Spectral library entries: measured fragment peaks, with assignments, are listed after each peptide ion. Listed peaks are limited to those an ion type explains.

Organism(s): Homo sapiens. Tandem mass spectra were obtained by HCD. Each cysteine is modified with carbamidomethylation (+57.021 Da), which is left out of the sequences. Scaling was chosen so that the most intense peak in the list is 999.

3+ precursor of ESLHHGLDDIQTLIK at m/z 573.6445
110.072 89 immonium H
129.103 161 y1-H2O
130.087 217 y1-NH3
147.114 405 y1
199.181 80 LI-CO internal
227.176 54 LI internal
260.198 184 y2
293.642 81 b5-H2O²⁺
322.151 150 b6-H2O²⁺
343.199 57 IQT internal
436.208 437 b8-H2O²⁺
474.329 330 y4
493.723 999 b9-H2O²⁺
567.642 288 prec-H2O³⁺
584.381 67 y5-H2O
585.367 218 y5-NH3
586.275 151 b5-H2O
602.386 373 y5
614.292 223 b11-H2O²⁺
626.854 199 y11²⁺
643.298 238 b6-H2O
664.818 265 b12-H2O²⁺
695.385 55 y12²⁺
715.472 80 y6
795.440 58 y14²⁺
830.516 227 y7
871.409 66 b8-H2O
945.532 185 y8
986.436 296 b9-H2O
1004.445 75 b9
1099.530 87 b10-H2O
1115.647 55 y10
1252.682 58 y11
Probability: 99%

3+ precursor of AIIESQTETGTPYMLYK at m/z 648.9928
147.113 95 y1
157.134 929 a2
185.129 624 b2
215.140 95 IE-CO internal
216.098 64 SQ internal
243.135 173 IE internal
298.214 140 b3
310.177 162 y2
407.711 340 y6²⁺
423.261 57 y3
427.256 122 b4
446.191 57 ESQT internal
458.233 134 y7²⁺
528.267 57 y9-H2O²⁺
554.309 58 y4
643.321 159 prec-NH3³⁺
707.353 45 y12-H2O²⁺
707.834 37 y12-NH3²⁺
717.368 48 y5
725.392 41 b7-H2O
743.387 120 b7
750.857 214 y13-H2O²⁺
814.419 999 y6
815.878 199 y14-NH3²⁺
854.423 37 b8-H2O
871.919 284 y15-H2O²⁺
872.423 535 b8
915.463 146 y7
954.478 118 y8-H2O
972.484 345 y8
1055.528 155 y9-H2O
1073.537 373 y9
1184.581 118 y10-H2O
1285.612 101 y11-H2O
1303.637 62 y11
Probability: 99%

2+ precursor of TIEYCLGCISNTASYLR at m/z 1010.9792
133.043 93 immonium C(cam)
136.076 93 immonium Y
143.118 173 LG-CO internal
171.113 61 LG internal
175.119 174 y1
187.144 562 a2
197.128 32 b2-H2O
215.139 327 b2
243.134 41 IE internal
246.127 42 CL-CO internal
265.118 65 EY-CO internal
274.121 60 CL internal
275.103 37 EY-H2O internal
288.204 60 y2
293.113 32 EY internal
324.101 87 YC internal
326.170 44 b3-H2O
331.143 72 CLG internal
344.181 310 b3
435.132 104 EYC-H2O internal
451.265 63 y3
453.144 96 EYC internal
507.244 43 b4
538.297 103 y4
609.334 81 y5
649.264 34 b5-H2O
710.383 75 y6
824.424 96 y7
911.458 496 y8
1024.542 216 y9
1184.572 240 y10
1223.586 49 y11-H2O
1241.594 999 y11
1354.678 482 y12
1514.709 389 y13
1677.771 175 y14
1806.816 73 y15
Probability: 99%